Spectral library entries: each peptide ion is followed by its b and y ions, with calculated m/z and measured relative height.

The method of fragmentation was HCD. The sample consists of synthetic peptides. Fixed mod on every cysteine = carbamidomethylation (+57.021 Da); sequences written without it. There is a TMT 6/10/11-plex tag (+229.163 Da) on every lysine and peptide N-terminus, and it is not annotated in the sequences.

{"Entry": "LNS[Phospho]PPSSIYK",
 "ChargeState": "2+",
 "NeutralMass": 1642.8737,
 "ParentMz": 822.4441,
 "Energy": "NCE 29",
 "peak_mz": [1020.593,343.254,457.297,376.276,539.339,923.540,624.296,510.800,739.455,826.487,1268.613],
 "int": [100,15,13,12,12,7,5,4,4,4,1],
 "annotation": ["y7","b1","b2","y1","y2","y6","b3","y7 2+","y4","y5","b9"]}

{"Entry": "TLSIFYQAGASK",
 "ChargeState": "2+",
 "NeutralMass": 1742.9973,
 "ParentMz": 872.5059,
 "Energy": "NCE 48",
 "peak_mz": [531.334,331.218,444.302,644.418,376.276,463.308,791.486,591.366,662.403,534.345,954.550,790.462,953.525,1082.608],
 "int": [100,77,55,25,20,17,16,13,12,6,4,2,2,2],
 "annotation": ["b3","b1","b2","b4","y1","y2","b5","y4","y5","y3","b6","y6","y7","b7"]}

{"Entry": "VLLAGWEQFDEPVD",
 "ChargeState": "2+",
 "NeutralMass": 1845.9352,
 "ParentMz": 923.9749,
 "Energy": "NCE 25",
 "peak_mz": [330.166,1517.784,998.587,869.545,1126.646,1388.741,626.444,1273.714,555.407,683.465,233.113,442.323,459.209,329.239,721.304,849.362],
 "int": [100,60,18,16,14,10,9,9,7,7,6,4,4,2,2,2],
 "annotation": ["y3","b11","b7","b6","b8","b10","b4","b9","b3","b5","y2","b2","y4","b1","y6","y7"]}

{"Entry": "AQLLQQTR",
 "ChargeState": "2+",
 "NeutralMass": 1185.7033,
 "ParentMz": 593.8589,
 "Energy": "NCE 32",
 "peak_mz": [175.119,655.434,542.350,783.493,429.266,886.510,301.207,911.551,645.368,1012.599,758.452,532.284,276.167,404.225],
 "int": [100,91,82,57,52,50,48,33,31,31,28,19,13,11],
 "annotation": ["y1","b4","b3","b5","b2","y7","b1","b6","y5","b7","y6","y4","y2","y3"]}

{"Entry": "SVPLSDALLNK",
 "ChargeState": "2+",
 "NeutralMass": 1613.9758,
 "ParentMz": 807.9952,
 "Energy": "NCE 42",
 "peak_mz": [317.202,416.271,490.319,376.276,603.403,828.466,787.524,899.504,1199.720,716.487,626.407,989.583,1012.588,513.323,902.551,713.440,1102.667,1125.672],
 "int": [100,52,25,22,19,16,13,10,10,8,7,6,5,3,3,2,2,2],
 "annotation": ["b1","b2","y2","y1","y3","b6","y5","b7","y9","y4","b4","y7","b8","b3","y6","b5","y8","b9"]}

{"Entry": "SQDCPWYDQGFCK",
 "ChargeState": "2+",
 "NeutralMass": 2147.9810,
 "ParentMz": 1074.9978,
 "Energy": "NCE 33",
 "peak_mz": [560.288,868.455,720.318,1281.541,740.396,983.482,536.306,376.276,1146.545,1429.677,317.202,1003.451,445.261,683.375,1589.708,1166.514,817.371,1332.624,1409.599,715.342],
 "int": [100,44,39,27,24,24,22,20,17,17,15,15,12,12,12,10,5,5,5,2],
 "annotation": ["b3","y5","b4","b8","y4","y6","y2","y1","y7","y9","b1","b6","b2","y3","y10","b7","b5","y8","b9","y9 2+"]}

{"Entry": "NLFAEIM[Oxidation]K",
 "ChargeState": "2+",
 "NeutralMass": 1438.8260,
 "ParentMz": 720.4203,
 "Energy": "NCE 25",
 "peak_mz": [457.297,983.543,604.366,675.403,836.475,804.445,344.213,636.395,917.529,376.276,523.311,1096.627,1064.565],
 "int": [100,74,68,67,64,61,59,54,47,37,37,30,26],
 "annotation": ["b2","y6","b3","b4","y5","b5","b1","y3","b6","y1","y2","y7","b7"]}

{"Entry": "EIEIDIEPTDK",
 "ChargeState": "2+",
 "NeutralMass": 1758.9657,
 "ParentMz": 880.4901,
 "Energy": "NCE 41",
 "peak_mz": [376.276,359.213,601.339,829.450,689.403,472.297,491.303,714.424,942.535,818.446,592.350,1046.557,1071.577,931.530],
 "int": [100,72,49,43,36,24,10,10,7,6,5,3,3,2],
 "annotation": ["y1","b1","b3","b5","y4","b2","y2","b4","b6","y5","y3","y7","b7","y6"]}

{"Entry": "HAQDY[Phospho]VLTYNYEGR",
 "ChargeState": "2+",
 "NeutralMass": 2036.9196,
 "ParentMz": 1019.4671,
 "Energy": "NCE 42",
 "peak_mz": [367.229,232.140,681.352,438.266,175.119,524.246,566.325,638.289,924.381,801.353,902.400,1015.484,1023.450,361.183,1357.582,1114.553,1136.534],
 "int": [100,66,52,39,36,21,20,18,18,16,12,11,11,10,8,6,5],
 "annotation": ["b1","y2","b4","b2","y1","y4","b3","y5","b5","y6","y7","y8","b6","y3","y10","y9","b7"]}

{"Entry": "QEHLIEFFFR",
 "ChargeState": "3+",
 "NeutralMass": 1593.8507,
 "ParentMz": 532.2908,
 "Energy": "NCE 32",
 "peak_mz": [312.669,624.330,745.367,858.451,369.211,487.271,616.324,490.274,971.535,737.414,175.119,425.753,469.256,358.229,120.081,563.808,322.187,486.271,554.801],
 "int": [100,65,65,59,47,32,29,14,14,10,8,8,8,5,4,4,3,2,2],
 "annotation": ["b3 2+","b3","y5","y6","b4 2+","b2","y4","b6 2+","y7","b4","y1","b5 2+","y3","b1","imm F","b7 2+","y2","y7 2+","y8 2+"]}

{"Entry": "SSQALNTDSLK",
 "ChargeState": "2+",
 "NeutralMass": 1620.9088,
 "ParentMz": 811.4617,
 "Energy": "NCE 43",
 "peak_mz": [532.293,376.276,603.330,576.392,317.202,404.234,716.414,489.360,1046.532,830.457,906.509,691.419,792.466,1019.593,1133.564,1090.631,931.505,1218.689,1246.648,1305.721],
 "int": [100,86,86,74,53,49,34,23,23,21,14,13,12,8,8,6,5,3,2,2],
 "annotation": ["b3","y1","b4","y3","b1","b2","b5","y2","b8","b6","y6","y4","y5","y7","b9","y8","b7","y9","b10","y10"]}

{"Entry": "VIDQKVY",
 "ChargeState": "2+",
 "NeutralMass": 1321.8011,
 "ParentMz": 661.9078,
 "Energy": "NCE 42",
 "peak_mz": [557.350,329.239,766.466,442.323,521.837,685.408,638.407,881.493,994.577,571.371],
 "int": [100,86,36,31,28,20,18,17,17,8],
 "annotation": ["b3","b1","y4","b2","b5 2+","b4","y3","y5","y6","b6 2+"]}